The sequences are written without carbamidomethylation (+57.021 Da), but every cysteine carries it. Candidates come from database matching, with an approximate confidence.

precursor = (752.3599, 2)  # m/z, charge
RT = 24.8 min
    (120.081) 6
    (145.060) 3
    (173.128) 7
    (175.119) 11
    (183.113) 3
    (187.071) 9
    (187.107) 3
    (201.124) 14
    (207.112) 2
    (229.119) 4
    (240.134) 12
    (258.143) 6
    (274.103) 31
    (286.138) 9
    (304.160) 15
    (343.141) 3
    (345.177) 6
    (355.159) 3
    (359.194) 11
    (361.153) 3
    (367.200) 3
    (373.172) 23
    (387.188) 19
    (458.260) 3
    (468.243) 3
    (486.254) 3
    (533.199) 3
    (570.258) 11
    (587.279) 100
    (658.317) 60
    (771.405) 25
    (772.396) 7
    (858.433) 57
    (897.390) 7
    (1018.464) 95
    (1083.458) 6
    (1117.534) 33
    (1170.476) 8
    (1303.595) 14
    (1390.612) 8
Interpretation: ISGEVCSLAPGEER
ID confidence: high, 99%
Mods: only the fixed ones
Elemental formula: C61H102N18O24S
Precursor error: +1.2 ppm
Cleavages seen: 10 of 13
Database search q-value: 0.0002
Neutral mass: 1502.705 Da
Explained peaks:
- y1, 175.119
- y2, 304.160
- y5, 587.279
- y6, 658.317
- y7, 771.405
- y8, 858.433
- y9, 1018.464
- y10, 1117.534
- y12, 1303.595
- b2, 201.124
- b3, 258.143
- b4, 387.188
- b5, 486.254
- y5-NH3, 570.258
- b2-H2O, 183.113
- b3-H2O, 240.134
- b5-H2O, 468.243
- a2, 173.128
- a4, 359.194
- a5, 458.260
- internal SG, 145.060
- internal GE, 187.071
- internal EV, 229.119
- internal SGE, 274.103
- internal GEV, 286.138
- internal CSL-H2O, 343.141
- internal APGE, 355.159
- internal CSL, 361.153
- internal SGEV, 373.172

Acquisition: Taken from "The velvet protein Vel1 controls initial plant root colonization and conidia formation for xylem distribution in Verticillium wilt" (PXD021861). The origin of the sample is Verticillium dahliae JR2. Sample details: strain: JR2; material: vegetative mycelium; medium: potato dextrose medium; time: 72 h growth; extract: GFP-Trap affinity pull-down eluate. The digesting enzyme was trypsin. Instrument: Q Exactive HF, HCD.